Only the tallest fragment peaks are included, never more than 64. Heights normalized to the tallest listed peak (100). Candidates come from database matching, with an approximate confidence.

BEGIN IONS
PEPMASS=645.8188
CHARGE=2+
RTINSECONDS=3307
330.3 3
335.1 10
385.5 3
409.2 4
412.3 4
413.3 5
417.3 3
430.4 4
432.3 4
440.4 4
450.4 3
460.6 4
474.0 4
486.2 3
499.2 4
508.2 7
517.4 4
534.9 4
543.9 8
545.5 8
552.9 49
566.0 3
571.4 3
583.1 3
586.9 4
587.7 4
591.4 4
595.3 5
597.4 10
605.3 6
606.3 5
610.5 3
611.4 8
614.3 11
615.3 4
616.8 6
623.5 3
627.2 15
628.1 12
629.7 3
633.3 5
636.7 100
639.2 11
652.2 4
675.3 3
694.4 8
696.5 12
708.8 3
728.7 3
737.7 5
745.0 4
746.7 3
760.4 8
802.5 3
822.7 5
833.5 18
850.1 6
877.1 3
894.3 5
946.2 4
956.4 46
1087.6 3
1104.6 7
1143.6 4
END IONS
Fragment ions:
m/z 335.1: y3 +TSK
m/z 450.4: y4 +D
m/z 597.4: y5 +F
m/z 696.5: y6 +V
m/z 833.5: y7 +H
m/z 1104.6: y10 +GTL
m/z 552.9: y10++
m/z 595.3: b6
m/z 694.4: b7 +V
m/z 956.4: b9 +FD
m/z 432.3: y4-H2O
m/z 1087.6: y10-NH3
m/z 440.4: b5-H2O
m/z 430.4: a5
m/z 636.7: parent-H2O++
Call: ADGTLHVFDTSK 99%
Mods: none
Molecular formula: C56H87N15O20
Theoretical neutral mass: 1289.6252 Da
Intensity explained: 54%
Source protein: Basic membrane protein A (SAMN02745229_01754, A0A1M5YUZ2)
Organism: Butyrivibrio fibrisolvens
Observed mass: 1289.623 Da

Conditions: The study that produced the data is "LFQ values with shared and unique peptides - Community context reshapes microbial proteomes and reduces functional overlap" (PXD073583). Cell pellets sonicated, proteins separated by SDS-PAGE with in-gel digestion, or S-Trap plus basic pH reversed-phase fractionation for pairwise pellets; supernatants enriched with StrataClean beads then gel. C18 nanoLC, CID data-dependent MS/MS on LTQ Orbitrap, Velos Pro or Elite. Sample details: medium: YCFA medium. Digestion: trypsin. Ion dissociation was performed by CID. Fragment masses are of low resolution, good to about 0.5 m/z.